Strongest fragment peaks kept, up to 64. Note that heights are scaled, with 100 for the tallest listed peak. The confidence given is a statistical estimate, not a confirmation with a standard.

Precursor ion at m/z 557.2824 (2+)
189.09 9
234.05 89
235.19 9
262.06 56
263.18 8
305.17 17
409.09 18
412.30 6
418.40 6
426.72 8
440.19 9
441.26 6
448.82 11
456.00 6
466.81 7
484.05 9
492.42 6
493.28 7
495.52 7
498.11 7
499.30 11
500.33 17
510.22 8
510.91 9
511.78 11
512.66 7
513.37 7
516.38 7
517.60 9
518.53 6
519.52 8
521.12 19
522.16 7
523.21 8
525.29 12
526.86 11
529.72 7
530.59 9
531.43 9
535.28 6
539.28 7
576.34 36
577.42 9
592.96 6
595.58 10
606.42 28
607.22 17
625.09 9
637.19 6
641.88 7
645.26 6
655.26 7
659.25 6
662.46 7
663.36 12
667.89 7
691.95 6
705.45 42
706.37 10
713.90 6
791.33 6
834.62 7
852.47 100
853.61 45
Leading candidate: (cam)-GFFEGTIASK
P(correct): 0.55
Neutral mass: 1112.550 Da
Assignments: 305.17 y(3) +ASK, 418.40 y(4) +I, 519.52 y(5) +T, 576.34 y(6) +G, 705.45 y(7) +E, 852.47 y(8) +F, 426.72 y(8)(2+), 500.33 y(9)(2+) +F, 262.06 b(2) +(cam)-GF, 409.09 b(3) +F, 791.33 b(7)-H2O, 510.22 a(4), 234.05 y(2) or a(2), 577.42 y(6) iso1, 706.37 y(7) iso1, 853.61 y(8) iso1

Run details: The sample derives from Homo sapiens. For digestion, trypsin was used. The mass spectrometer used was LTQ Orbitrap Elite, with CID as the fragmentation method. The fragment scans are low resolution (about ±0.5 m/z).